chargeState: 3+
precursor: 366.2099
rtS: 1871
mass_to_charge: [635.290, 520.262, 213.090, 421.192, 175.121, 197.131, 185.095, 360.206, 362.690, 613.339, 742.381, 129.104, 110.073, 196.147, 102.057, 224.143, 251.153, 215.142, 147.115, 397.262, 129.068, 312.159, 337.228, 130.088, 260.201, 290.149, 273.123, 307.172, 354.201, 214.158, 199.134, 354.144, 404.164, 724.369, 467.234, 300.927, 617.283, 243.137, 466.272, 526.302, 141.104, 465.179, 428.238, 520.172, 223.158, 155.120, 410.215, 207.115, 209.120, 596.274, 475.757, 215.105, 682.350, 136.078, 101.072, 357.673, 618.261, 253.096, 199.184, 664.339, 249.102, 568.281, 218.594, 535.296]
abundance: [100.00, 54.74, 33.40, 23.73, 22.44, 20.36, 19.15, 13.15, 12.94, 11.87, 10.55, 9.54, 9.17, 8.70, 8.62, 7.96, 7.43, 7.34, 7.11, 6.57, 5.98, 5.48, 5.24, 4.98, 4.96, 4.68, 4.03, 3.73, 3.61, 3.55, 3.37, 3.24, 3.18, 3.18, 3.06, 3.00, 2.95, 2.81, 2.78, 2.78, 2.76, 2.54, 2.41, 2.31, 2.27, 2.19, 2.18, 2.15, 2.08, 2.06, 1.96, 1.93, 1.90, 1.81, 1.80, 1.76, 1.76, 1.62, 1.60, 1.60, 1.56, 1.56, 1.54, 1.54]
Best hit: QIIESEHLK, probability 0.99
Modifications: none; Theoretical neutral mass: 1095.5924 Da; Precursor error: +14.1 ppm; Share of listed intensity explained: 28%; Bond coverage: 7 of 8; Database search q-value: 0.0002; From protein: Guanylate kinase (gmk, A0A2R8A0N4); Species: Carnobacterium divergens; Order not fixed by the main ion series: Q1-I2
Peak identities:
y1 147.115
y2 260.201
y3 397.262
y3(2+) 199.134
y4 526.302
y5 613.339
y5(2+) 307.172
y6 742.381
y7(2+) 428.238
b8(2+) 475.757
y1-H2O 129.104
y1-NH3 130.088
y6-H2O 724.369
y6-H2O(2+) 362.690
b2-H2O 224.143
b3-H2O 337.228
b4-H2O 466.272
b6-H2O 682.350
a1 101.072
a2 214.158
p-H2O(3+) 360.206
internal-SEH 354.144
internal-SEHL 467.234
E immonium 102.057
H immonium 110.073

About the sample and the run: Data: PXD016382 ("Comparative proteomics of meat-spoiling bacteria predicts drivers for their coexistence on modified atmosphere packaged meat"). Sample details: material: bacterial cells; medium: meat simulation medium; time: exponential growth phase. Enzyme: trypsin. Acquisition details: instrument Q Exactive HF-X, fragmentation HCD.